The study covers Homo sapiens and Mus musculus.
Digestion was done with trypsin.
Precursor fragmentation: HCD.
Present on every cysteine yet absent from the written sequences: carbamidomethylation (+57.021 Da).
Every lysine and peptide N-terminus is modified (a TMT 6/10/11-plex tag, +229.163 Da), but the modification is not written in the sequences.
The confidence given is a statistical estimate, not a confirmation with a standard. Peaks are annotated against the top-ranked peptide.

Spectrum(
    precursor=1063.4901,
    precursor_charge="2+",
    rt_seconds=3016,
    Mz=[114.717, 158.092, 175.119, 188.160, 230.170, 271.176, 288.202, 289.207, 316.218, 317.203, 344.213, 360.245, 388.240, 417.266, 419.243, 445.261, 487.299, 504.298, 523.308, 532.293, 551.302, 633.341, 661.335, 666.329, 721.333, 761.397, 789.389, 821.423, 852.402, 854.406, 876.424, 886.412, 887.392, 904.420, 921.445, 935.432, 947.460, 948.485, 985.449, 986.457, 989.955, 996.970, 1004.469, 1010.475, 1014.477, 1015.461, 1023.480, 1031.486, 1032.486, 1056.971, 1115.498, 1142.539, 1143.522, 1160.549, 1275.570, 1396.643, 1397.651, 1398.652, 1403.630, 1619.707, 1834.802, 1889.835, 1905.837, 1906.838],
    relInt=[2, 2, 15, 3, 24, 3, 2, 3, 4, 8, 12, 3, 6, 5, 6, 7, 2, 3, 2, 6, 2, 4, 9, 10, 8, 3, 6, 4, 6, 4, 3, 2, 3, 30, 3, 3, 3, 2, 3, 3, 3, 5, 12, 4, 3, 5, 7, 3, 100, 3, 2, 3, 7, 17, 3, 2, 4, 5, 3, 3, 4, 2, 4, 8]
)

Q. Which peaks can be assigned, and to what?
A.
ion	m/z
y1 +R	175.12
y2 +I	288.20
y4 +AQ	487.30
b1 +S	317.20
b2 +A	388.24
b3 +Y	551.30
b4 +D	666.33
b6 +ST	854.41
b7 +M	985.45
y1-NH3	158.09
y2-NH3	271.18
y5-NH3	633.34
y8-CH4SO	948.49
y12-CH4SO	1396.64
a1	289.21
a2	360.25
a3	523.31
parent-CH4SO(2+)	1031.49
tag ion	230.17

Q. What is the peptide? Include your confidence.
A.
- SAYDSTMETM(ox)NYAQIR, probability 90%
- SAYDSTM(ox)ETMNYAQIR, probability 5%

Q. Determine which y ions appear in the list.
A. y1, y2 and y4.